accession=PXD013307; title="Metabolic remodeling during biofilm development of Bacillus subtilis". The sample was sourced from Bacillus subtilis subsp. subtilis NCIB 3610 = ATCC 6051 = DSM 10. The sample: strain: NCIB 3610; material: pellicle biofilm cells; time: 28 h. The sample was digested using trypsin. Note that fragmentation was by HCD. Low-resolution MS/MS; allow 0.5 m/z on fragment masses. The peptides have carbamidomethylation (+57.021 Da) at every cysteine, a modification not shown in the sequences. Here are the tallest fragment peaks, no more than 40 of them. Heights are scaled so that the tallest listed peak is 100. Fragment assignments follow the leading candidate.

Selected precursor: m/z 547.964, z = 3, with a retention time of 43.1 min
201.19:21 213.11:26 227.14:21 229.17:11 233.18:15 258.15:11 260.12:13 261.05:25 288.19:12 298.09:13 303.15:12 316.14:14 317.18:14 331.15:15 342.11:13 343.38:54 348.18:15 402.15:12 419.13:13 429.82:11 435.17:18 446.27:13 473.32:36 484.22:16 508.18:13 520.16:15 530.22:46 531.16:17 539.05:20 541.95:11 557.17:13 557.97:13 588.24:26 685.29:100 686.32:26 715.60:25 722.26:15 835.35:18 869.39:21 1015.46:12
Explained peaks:
213.11	b2
303.15	y2
342.11	b3
343.38	y6^2
473.32	y4
508.18	y9^2
541.95	p-H2O^3
588.24	y5
685.29	y6
686.32	y6 iso1
715.60	y12^2
1015.46	y9
Candidate peptides:
1) LVEWVCGIPDGLRK, 99%
Molecular formula: C74H120N20O20S; Intensity explained: 44%; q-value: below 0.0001; Protein's organism: Bacillus subtilis; Measured neutral mass: 1640.870 Da; Stretches of unproven order: L1-V2, W4-V5, C6-I8, G11-L12, R13-K14